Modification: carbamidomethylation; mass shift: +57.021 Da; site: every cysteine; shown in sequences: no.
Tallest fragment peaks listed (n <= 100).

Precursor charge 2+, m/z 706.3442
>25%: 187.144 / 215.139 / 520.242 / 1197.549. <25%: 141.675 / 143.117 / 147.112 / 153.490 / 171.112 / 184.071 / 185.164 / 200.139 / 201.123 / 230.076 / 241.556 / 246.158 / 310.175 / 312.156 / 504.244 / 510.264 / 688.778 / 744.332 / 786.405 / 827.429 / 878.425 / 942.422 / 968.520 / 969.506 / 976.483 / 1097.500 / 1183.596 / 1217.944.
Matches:
- TITGPN(+0.98)GLM(+15.99)AEYK (prob. 90%)
Monoisotopic mass: 1410.6701 Da
Precursor mass error: +2.7 ppm
Intensity explained: 61%
Precursor neutral mass: 1410.674 Da
Marked peaks: 147.112 = y1, 310.175 = y2, 942.422 = y8, 520.242 = y9 2+, 1197.549 = y11, 215.139 = b2, 878.425 = y8-CH4SO, 187.144 = a2, 143.117 = int GL-CO, 171.112 = int GL

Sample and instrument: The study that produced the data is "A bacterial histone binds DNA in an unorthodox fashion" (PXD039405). Sample conditions: organism: Bdellovibrio bacteriovorus; material: cells; extract: whole cell extract; method: Q Exactive, HCD, 120 min gradient. The peptides come from proteins digested with trypsin. Fragmented using HCD.